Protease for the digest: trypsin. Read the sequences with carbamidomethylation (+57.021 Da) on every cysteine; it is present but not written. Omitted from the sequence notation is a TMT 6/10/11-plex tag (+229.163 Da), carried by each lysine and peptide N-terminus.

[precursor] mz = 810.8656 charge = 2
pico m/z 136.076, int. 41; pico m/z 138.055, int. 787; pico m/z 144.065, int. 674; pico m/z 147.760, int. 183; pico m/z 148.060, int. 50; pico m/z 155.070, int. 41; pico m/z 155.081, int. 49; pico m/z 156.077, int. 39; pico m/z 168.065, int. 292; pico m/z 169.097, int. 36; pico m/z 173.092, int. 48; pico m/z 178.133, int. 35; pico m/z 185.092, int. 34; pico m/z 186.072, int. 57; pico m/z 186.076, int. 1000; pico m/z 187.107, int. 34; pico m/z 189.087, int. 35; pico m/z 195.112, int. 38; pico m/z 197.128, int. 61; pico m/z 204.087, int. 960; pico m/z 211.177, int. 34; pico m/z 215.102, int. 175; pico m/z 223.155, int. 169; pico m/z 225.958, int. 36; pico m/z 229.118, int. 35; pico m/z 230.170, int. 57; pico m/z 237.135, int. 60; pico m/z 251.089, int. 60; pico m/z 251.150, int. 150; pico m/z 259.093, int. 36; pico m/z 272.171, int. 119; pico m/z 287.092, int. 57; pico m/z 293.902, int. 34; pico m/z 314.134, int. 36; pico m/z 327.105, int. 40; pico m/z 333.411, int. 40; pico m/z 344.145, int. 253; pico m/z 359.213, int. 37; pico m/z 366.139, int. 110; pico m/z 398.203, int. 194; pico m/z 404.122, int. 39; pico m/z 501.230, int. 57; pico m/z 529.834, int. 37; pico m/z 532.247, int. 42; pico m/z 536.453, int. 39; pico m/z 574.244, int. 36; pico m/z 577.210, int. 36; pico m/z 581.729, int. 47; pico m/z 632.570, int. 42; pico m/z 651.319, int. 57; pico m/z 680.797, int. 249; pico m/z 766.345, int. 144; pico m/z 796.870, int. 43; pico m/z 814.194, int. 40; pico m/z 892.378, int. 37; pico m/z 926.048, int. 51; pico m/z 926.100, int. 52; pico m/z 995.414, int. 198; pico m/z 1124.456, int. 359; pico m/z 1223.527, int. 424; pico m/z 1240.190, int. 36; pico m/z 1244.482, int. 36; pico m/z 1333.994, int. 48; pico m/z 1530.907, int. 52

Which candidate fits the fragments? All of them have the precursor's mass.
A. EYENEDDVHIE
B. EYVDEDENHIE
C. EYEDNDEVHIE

EYEDNDEVHIE, option C.

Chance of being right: 0.99
Fragment annotation:
y1 +E: 148.060
y3 +HI: 398.203
b1 +E: 359.213
b3 +YE: 651.319
b4 +D: 766.345
b6 +ND: 995.414
b7 +E: 1124.456
b8 +V: 1223.527
b9²⁺ +H: 680.797
int(DEV): 344.145
imm(Y): 136.076
tag ion: 230.170